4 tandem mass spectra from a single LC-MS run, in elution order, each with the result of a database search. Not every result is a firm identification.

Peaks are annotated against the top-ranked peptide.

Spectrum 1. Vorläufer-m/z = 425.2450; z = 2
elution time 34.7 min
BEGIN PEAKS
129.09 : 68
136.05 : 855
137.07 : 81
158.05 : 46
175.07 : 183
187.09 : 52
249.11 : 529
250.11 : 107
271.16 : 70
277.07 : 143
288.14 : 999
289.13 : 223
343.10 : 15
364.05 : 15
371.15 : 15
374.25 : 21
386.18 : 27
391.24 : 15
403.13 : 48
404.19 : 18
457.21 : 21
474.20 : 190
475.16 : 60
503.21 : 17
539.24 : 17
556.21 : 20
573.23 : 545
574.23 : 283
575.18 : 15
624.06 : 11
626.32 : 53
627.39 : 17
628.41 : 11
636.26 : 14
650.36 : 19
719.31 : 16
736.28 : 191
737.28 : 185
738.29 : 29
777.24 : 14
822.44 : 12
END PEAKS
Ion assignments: y1 +R (175.07), y2 +L (288.14), y3 +D (403.13), y4 +A (474.20), y5 +V (573.23), y6 +Y (736.28), b2 +LY (277.07), y1-NH3 (158.05), y2-NH3 (271.16), y3-NH3 (386.18), y4-NH3 (457.21), a2 (249.11), imm(Y) (136.05), y3 iso1 (404.19), y4 iso1 (475.16)
Best match: LYVADLR, probability 99%
Monoisotopic mass: 848.4756 Da; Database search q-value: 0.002; Precursor neutral mass: 848.475 Da

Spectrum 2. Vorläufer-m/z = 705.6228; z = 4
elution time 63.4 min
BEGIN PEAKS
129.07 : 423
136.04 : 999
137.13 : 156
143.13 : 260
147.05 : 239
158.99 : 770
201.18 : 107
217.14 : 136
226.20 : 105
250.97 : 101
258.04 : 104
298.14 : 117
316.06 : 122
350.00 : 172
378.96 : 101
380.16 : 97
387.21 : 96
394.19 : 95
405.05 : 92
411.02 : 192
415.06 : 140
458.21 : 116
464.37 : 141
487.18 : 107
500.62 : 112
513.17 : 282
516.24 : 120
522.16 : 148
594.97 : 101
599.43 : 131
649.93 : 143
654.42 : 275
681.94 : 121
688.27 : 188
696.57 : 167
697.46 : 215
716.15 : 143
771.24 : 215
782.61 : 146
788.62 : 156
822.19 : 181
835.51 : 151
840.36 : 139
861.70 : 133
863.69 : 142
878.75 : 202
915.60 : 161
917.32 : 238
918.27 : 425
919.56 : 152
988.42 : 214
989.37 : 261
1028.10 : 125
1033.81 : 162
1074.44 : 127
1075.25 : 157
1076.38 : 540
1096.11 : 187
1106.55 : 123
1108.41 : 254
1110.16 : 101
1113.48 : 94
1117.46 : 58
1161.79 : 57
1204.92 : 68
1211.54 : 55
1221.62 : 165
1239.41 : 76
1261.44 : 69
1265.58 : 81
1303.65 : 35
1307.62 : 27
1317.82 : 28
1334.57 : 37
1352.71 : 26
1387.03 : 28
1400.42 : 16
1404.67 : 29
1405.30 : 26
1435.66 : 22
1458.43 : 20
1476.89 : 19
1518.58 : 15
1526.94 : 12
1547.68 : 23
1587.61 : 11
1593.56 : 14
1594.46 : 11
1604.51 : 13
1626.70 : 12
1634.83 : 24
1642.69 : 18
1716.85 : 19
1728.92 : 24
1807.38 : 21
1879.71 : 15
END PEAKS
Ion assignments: -
Best match: none found
Precursor neutral mass: 2818.462 Da

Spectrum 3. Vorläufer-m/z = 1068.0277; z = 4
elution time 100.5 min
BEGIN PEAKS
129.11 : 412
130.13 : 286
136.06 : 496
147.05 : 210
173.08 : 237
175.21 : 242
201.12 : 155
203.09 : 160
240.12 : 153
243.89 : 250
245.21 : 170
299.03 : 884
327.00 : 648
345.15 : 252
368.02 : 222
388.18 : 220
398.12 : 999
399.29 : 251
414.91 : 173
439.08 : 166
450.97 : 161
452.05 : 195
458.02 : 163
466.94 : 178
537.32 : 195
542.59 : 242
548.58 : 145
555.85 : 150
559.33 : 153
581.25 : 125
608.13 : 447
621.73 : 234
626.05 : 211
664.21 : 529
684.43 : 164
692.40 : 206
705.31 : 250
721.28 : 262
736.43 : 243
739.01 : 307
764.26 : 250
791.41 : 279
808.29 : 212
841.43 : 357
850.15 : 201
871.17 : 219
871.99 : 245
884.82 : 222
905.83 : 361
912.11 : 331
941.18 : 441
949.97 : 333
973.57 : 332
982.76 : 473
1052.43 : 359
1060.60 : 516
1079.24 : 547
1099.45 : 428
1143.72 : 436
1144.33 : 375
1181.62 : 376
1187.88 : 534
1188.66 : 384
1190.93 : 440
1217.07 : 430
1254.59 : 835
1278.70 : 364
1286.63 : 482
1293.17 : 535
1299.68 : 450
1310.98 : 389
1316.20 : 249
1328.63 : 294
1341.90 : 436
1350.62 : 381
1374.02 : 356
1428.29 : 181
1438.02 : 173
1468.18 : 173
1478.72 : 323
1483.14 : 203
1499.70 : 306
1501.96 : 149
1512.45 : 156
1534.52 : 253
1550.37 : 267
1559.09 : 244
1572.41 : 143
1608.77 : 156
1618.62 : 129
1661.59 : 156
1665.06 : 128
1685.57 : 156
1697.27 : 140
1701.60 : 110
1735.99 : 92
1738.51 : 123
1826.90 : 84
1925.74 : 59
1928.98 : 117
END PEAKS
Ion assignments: -
Best match: no reliable match
Precursor neutral mass: 4268.082 Da

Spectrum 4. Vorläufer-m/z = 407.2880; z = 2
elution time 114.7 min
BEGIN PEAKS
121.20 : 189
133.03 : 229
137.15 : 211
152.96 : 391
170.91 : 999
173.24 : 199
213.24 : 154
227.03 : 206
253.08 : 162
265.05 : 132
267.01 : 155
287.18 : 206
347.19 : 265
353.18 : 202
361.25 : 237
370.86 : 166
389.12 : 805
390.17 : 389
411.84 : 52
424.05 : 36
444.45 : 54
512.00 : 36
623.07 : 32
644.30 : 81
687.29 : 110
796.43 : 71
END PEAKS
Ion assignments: -
Best match: no reliable match
Precursor neutral mass: 812.561 Da

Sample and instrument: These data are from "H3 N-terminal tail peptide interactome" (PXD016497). The sample was sourced from Xenopus laevis. Streptavidin beads carrying biotinylated H3.3 tail peptides incubated with interphase or mitotic egg extracts, washed, on-bead trypsin/LysC digestion, C18 StageTip desalting; RSLCnano nanoLC coupled to an Orbitrap Fusion Tribrid; Sequest HF search (Proteome Discoverer). Sample conditions: material: egg extract; extract: biotinylated H3.3 N-terminal tail peptide pull-down, streptavidin beads. Digested with trypsin. Tandem mass spectra were obtained by HCD. Fragments were measured at unit resolution, so match them within 0.5 m/z.